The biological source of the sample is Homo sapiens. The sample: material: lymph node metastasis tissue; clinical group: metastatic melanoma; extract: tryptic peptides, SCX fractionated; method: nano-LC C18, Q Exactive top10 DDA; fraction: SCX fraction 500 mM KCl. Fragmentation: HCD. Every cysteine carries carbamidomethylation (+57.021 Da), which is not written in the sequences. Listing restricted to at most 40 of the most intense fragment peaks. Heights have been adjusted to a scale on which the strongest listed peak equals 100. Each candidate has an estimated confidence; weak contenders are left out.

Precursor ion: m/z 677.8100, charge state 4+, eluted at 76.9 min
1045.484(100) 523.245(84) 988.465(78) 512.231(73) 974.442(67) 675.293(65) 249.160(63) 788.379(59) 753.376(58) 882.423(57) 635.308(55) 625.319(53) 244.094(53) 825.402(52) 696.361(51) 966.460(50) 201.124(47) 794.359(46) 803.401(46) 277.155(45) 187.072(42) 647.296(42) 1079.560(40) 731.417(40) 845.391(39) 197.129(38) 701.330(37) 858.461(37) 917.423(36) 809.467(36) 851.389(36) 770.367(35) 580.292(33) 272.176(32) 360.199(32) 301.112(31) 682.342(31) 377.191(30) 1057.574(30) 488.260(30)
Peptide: TCLHYLGEFGEDQIYEAHQQGRG - 99%
Molecular formula: C117H170N34O39S | Monoisotopic mass: 2707.2085 Da | Explained intensity: 57% | Measured neutral mass: 2707.211 Da
Labelled peaks:
682.342: y6
753.376: y7
377.191: y7^2+
882.423: y8
1045.484: y9
523.245: y9^2+
701.330: y12^2+
794.359: y14^2+
512.231: b4
675.293: b5
788.379: b6
845.391: b7
974.442: b8
635.308: y11-NH3^2+
770.367: b6-H2O
647.296: a5
187.072: internal-GE
244.094: internal-DQ
249.160: internal-YL-CO
277.155: internal-YL